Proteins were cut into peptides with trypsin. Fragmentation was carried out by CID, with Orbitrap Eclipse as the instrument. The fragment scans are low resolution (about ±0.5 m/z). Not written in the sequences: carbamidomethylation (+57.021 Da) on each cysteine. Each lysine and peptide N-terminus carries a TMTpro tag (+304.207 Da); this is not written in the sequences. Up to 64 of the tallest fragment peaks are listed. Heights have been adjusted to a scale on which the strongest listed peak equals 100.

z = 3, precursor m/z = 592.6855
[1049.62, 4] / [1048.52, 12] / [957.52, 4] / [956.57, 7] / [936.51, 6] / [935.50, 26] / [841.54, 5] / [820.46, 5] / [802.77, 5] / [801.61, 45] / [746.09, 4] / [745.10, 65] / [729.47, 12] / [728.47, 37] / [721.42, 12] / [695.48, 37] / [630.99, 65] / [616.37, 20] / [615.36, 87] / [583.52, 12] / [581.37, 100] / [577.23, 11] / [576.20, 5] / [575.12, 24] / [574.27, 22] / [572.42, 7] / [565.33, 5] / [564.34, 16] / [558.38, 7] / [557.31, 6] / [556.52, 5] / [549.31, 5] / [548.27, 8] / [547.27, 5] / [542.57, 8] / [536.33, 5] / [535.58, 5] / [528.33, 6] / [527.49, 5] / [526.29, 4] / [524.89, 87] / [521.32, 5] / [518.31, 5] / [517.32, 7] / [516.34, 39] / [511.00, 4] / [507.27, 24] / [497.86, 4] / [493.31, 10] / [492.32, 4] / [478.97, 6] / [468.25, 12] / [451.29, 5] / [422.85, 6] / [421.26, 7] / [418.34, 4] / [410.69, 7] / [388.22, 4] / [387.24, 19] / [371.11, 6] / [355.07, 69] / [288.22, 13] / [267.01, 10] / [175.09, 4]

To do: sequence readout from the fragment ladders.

The precursor at m/z 592.6855, charge 3+, has a neutral mass of 1775.035 Da.

y-ion series, C-terminus onward, starting at 19.018 (water plus a proton):
y1 175.09: +156.07 = R
y2 288.22: +113.13 = L/I
y3 387.24: +99.02 = V
y4 516.34: +129.10 = E
y5 615.36: +99.02 = V
y6 728.47: +113.11 = L/I
y7 841.54: +113.07 = L/I
y8 956.57: +115.03 = D
Mass difference, last y ion to MH+: 819.47 = an unresolved gap

b series read N-terminus first; origin at a proton (1.007):
b1 418.34: +417.33 = L/I with the terminal +304.21
b? 721.42: +303.08 = a gap, perhaps F + R, or M(+15.99) + R
b? 820.46: +99.04 = V
b? 935.50: +115.04 = D
b? 1048.52: +113.02 = L/I

Partial sequence: L[303.08 Da]VDLLVEVLR. Any L could be I.

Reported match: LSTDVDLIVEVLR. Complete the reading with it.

Gap 303.08 -> STD (303.107)
Whole peptide: calculated 1775.037 Da, measured 1775.035.

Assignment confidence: 99%
Peak assignments: 175.09 y1, 288.22 y2, 387.24 y3, 388.22 y3 iso1, 418.34 b1, 421.26 y7²⁺, 468.25 b6²⁺, 478.97 y8²⁺, 516.34 y4, 517.32 y4 iso1, 524.89 b7²⁺, 528.33 y9²⁺, 581.37 b8²⁺, 615.36 y5, 616.37 y5 iso1, 630.99 b9²⁺, 695.48 b10²⁺, 721.42 b4, 728.47 y6, 729.47 y6 iso1, 745.10 b11²⁺, 801.61 b12²⁺, 820.46 b5, 841.54 y7, 935.50 b6, 936.51 b6 iso1, 956.57 y8, 957.52 y8 iso1, 1048.52 b7, 1049.62 b7 iso1